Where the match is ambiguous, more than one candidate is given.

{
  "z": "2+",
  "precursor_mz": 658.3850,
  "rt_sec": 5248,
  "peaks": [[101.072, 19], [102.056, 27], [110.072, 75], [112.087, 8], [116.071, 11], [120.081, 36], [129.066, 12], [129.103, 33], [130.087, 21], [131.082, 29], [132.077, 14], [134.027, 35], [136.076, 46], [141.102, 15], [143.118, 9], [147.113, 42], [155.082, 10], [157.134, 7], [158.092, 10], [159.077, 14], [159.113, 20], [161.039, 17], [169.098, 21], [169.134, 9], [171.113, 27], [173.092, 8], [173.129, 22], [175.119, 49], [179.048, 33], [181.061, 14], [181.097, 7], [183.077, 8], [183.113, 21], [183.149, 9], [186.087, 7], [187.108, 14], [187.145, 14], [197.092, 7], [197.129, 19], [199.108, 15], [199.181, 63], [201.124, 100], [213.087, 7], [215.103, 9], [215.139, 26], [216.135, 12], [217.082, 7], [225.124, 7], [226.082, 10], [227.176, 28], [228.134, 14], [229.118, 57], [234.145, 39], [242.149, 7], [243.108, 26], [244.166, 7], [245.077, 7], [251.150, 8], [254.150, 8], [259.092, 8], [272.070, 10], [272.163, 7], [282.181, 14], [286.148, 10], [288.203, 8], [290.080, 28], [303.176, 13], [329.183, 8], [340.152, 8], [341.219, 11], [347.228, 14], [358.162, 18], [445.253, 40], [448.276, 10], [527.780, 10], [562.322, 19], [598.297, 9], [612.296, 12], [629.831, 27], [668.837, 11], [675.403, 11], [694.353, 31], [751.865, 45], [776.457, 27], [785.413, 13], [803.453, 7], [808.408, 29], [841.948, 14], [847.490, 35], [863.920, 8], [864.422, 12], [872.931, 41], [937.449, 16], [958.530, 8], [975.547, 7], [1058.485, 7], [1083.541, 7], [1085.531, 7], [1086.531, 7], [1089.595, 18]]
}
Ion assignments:
imm. Q 101.072
y1-H2O 129.103
y1-NH3 130.087
y1 147.113
a2 199.181
y2-H2O 216.135
b2 227.176
y2 234.145
b3 341.219
y3 347.228
y4 448.276
y5 562.322
y6 675.403
y7 776.457
y8 847.490
y9-NH3 958.530
y9 975.547
y10 1089.595
Rank 1: LLNQATLNTISK
Reliability: 99%
Runners-up: nothing close
PTMs: none | Chemical formula: C57H102N16O19 | Backbone bonds with an ion: 10 of 11 | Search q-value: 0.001

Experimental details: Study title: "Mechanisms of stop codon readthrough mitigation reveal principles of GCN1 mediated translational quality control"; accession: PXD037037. The study's record names Caenorhabditis elegans and Homo sapiens. Digestion: trypsin. Measured on Q Exactive HF (HCD).